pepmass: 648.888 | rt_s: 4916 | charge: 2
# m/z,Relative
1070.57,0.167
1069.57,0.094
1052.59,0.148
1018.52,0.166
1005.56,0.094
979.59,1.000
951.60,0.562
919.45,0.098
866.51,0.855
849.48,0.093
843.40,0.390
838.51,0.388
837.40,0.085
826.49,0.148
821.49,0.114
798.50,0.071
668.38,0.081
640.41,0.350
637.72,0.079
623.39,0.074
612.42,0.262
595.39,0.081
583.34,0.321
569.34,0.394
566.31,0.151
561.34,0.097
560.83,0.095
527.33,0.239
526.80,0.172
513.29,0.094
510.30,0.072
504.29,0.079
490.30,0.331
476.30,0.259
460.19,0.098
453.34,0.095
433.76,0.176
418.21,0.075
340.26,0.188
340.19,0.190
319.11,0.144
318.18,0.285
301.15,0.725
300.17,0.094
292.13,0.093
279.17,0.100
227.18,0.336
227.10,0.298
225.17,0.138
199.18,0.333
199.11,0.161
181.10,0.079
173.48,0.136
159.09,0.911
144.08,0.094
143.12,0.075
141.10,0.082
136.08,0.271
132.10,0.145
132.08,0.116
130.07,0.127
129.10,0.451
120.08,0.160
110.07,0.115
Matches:
#1 RIKELPELWL (very high, 99%)
Elemental formula: C62H101N15O15
Intensity explained: 45%
Backbone bonds with an ion: 5 of 9
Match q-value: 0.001
Source protein: Cbp/p300-interacting transactivator 2 (CITED2, Q99967)
Organism: Homo sapiens
Stretches of unproven order: R1-E4, P6-E7
Labelled peaks:
m/z 132.10: y1
m/z 159.09: W immonium
m/z 300.17: y2-H2O
m/z 318.18: y2
m/z 340.19: internal ELP
m/z 433.76: b7^2+
m/z 490.30: b8^2+
m/z 510.30: b4-NH3
m/z 527.33: b4
m/z 583.34: b9^2+
m/z 612.42: a5
m/z 623.39: b5-NH3
m/z 640.41: b5
m/z 838.51: a7
m/z 849.48: b7-NH3
m/z 866.51: b7
m/z 951.60: a8
m/z 979.59: b8

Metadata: The material is from Homo sapiens. Sample details: run type: fraction series; strain: SK-N-MC expressing HLA-A*02:01; material: cells; health: Ewing sarcoma; treatment: interferon gamma; dose: 100 IU/mL; time: 24 h; extract: HLA class I peptides (bb7.2 immunoprecipitation); fraction: 9. No protease step here; the peptides were measured undigested. Tandem mass spectra were obtained on Orbitrap Fusion by means of HCD fragmentation.